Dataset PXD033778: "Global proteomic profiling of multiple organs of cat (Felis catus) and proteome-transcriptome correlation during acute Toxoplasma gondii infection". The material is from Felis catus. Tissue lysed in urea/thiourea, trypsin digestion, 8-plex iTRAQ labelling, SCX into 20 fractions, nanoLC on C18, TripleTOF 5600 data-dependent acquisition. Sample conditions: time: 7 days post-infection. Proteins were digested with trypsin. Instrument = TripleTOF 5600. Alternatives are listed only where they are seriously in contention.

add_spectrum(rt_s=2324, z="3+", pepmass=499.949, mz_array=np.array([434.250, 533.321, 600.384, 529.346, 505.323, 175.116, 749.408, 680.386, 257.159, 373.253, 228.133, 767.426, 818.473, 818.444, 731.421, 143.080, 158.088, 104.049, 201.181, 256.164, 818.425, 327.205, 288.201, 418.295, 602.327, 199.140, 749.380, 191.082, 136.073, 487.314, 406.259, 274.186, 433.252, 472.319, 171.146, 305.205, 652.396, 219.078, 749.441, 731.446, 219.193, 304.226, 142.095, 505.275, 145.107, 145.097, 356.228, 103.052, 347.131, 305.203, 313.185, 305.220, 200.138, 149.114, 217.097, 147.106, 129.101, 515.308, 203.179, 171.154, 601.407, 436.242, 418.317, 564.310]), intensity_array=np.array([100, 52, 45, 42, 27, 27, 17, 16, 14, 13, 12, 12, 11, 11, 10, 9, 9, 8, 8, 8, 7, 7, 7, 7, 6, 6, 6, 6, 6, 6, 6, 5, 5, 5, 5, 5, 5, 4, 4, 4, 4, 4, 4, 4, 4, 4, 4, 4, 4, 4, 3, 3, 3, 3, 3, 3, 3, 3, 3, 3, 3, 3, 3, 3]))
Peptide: [iTRAQ8plex]-EVFSMAGVVVR
Reliability: 99%
Close rivals: none
PTMs: an iTRAQ 8-plex tag on the N-terminus; Monoisotopic mass: 1496.8328 Da; Share of listed intensity explained: 72%; Bond coverage: 10 of 10; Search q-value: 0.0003; Protein: RRM domain-containing protein (HNRNPM, A0ABI7ZIK1); Residues: 288-298; Species: Felis catus; Measured neutral mass: 1496.825 Da
Identified fragments:
- 104.049: imm M
- 158.088: y1-NH3
- 175.116: y1
- 191.082: int(SM-CO)
- 219.078: int(SM)
- 228.133: int(AGV)
- 256.164: int(GVV)
- 257.159: y2-NH3
- 274.186: y2
- 356.228: y3-NH3
- 373.253: y3
- 406.259: a1
- 434.250: b1
- 472.319: y4
- 505.323: a2
- 515.308: b2-H2O
- 529.346: y5
- 533.321: b2
- 600.384: y6
- 652.396: a3
- 680.386: b3
- 731.421: y7
- 749.408: b4-H2O
- 767.426: b4
- 818.444: y8